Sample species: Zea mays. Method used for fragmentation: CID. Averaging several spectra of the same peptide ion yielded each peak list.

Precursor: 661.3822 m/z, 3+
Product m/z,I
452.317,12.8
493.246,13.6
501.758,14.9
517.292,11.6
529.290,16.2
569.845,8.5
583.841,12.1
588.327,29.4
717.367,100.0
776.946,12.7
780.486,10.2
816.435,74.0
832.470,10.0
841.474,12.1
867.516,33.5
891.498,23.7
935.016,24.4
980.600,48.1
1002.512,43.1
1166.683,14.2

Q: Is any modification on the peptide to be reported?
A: No, nothing to report.

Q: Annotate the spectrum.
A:
  517.292 y4
  588.327 y5
  717.367 y6
  816.435 y7
  1002.512 y8
  501.758 y8 2+
  776.946 y13 2+
  891.498 y15 2+
  935.016 y16 2+
  529.290 b5
  867.516 b8
  980.600 b9
  1166.683 b10
  583.841 b10 2+
  493.246 y8-NH3 2+
  832.470 y14-NH3 2+
  452.317 int(KPLI)

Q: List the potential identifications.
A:
1. LSTQVKPLIWVEAQIEK (99%)

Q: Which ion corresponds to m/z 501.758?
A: The peak at m/z 501.758 is y8 2+: the last 8 residues (WVEAQIEK), charge 2+.

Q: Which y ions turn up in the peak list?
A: y4, y5, y6, y7, y8, y13, y15 and y16.